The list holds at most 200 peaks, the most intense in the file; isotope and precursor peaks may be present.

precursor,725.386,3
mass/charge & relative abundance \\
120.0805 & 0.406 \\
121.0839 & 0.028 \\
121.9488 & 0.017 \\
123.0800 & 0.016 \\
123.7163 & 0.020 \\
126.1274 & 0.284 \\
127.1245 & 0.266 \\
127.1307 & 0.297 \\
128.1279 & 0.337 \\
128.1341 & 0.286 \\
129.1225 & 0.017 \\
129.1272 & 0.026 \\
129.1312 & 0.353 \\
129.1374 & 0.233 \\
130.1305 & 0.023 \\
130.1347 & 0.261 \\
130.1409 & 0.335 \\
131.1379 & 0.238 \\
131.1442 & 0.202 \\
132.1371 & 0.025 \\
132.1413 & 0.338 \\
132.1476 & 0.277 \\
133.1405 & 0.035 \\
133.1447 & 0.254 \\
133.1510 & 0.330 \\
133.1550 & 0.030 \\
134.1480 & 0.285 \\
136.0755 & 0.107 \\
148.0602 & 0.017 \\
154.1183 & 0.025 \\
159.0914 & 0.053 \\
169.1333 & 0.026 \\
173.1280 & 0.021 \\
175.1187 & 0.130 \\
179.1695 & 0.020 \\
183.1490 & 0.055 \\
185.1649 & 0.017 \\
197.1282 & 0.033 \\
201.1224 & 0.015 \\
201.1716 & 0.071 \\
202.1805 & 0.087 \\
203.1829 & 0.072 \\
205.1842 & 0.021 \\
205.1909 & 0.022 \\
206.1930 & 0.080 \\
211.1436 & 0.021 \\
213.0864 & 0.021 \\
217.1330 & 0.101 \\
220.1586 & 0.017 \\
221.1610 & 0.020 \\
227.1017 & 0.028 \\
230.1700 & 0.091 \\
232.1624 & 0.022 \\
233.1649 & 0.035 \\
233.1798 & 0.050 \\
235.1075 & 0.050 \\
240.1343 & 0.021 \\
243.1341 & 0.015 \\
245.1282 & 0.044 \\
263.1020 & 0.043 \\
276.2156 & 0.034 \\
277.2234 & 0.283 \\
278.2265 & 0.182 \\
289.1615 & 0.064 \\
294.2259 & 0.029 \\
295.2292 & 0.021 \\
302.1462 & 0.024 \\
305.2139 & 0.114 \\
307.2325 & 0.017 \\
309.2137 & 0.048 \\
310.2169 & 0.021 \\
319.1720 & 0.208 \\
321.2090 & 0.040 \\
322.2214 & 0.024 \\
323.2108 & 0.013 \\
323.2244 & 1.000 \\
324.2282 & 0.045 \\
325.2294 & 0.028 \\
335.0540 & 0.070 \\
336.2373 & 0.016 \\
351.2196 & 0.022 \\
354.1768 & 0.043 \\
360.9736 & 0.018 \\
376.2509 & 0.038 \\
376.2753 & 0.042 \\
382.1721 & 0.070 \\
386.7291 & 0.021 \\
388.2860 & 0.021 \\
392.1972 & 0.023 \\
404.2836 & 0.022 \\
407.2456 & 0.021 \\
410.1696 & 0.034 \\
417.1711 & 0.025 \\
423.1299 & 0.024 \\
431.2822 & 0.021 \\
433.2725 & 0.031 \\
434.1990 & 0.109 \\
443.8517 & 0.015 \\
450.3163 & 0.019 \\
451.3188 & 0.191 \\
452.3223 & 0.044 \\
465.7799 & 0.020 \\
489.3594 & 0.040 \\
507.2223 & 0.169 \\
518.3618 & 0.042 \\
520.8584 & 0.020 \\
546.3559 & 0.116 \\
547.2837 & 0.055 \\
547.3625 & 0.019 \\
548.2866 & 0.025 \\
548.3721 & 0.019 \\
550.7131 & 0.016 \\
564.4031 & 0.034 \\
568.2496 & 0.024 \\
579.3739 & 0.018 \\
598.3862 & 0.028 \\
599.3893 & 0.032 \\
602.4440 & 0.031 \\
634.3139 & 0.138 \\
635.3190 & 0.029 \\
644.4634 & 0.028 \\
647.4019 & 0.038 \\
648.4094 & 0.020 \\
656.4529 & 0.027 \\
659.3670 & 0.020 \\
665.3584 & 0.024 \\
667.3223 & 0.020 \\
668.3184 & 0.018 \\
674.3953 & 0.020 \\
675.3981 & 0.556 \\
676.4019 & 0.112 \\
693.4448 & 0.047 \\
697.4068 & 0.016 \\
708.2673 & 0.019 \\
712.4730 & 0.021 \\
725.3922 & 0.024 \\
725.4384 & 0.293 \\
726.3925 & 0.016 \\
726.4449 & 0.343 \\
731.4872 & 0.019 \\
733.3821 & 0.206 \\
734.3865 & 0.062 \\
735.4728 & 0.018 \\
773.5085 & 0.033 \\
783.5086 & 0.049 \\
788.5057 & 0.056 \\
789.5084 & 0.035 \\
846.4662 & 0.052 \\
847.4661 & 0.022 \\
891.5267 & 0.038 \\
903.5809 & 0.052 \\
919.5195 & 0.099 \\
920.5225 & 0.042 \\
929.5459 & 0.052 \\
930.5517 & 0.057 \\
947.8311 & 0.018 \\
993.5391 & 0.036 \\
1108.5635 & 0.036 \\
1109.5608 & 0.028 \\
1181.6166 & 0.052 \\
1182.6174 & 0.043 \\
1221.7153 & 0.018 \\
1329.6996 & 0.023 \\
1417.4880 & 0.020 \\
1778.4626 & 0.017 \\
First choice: [+304.2071]-AGLEPFFDFIVSIN[+0.9840]GSR
Confidence: 99%
Matched intensity: 59%
Backbone bonds with an ion: 14 of 16
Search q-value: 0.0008
Protein match: Golgi reassembly-stacking protein 2 (GORASP2, Q9H8Y8)
Species: Homo sapiens
Precursor neutral mass: 2173.136 Da
Order not fixed by the main ion series: P5-F6, G15-S16
Identified fragments: 120.0805: imm(F); 121.0839: imm(F)+i; 126.1274: tag reporter; 127.1245: tag reporter; 127.1307: tag reporter; 128.1279: tag reporter; 128.1341: tag reporter; 129.1272: tag reporter; 129.1312: tag reporter; 129.1374: tag reporter; 130.1305: tag reporter; 130.1347: tag reporter; 130.1409: tag reporter; 131.1379: tag reporter; 131.1442: tag reporter; 132.1371: tag reporter; 132.1413: tag reporter; 132.1476: tag reporter; 133.1405: tag reporter; 133.1447: tag reporter; 133.1510: tag reporter; 133.1550: tag reporter; 134.1480: tag reporter; 175.1187: y1; 302.1462: y3-NH3; 305.2139: intact tag; 319.1720: y3; 376.2509: b1; 392.1972: internal PFF; 410.1696: internal FFD; 417.1711: y4-NH3; 433.2725: b2; 434.1990: y4; 507.2223: internal PFFD; 518.3618: a3; 546.3559: b3; 547.2837: y5; 547.3625: b3+i; 548.2866: y5+i; 634.3139: y6; 635.3190: y6+i; 647.4019: a4; 648.4094: a4+i; 675.3981: b4; 676.4019: b4+i; 733.3821: y7; 734.3865: y7+i; 846.4662: y8; 847.4661: y8+i; 891.5267: a6; 919.5195: b6; 920.5225: b6+i; 993.5391: y9; 1108.5635: y10; 1109.5608: y10+i; 1181.6166: b8; 1182.6174: b8+i

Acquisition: Sample species: Homo sapiens. Proteolytic enzyme: trypsin. Recorded with HCD fragmentation (instrument: Orbitrap Exploris 480).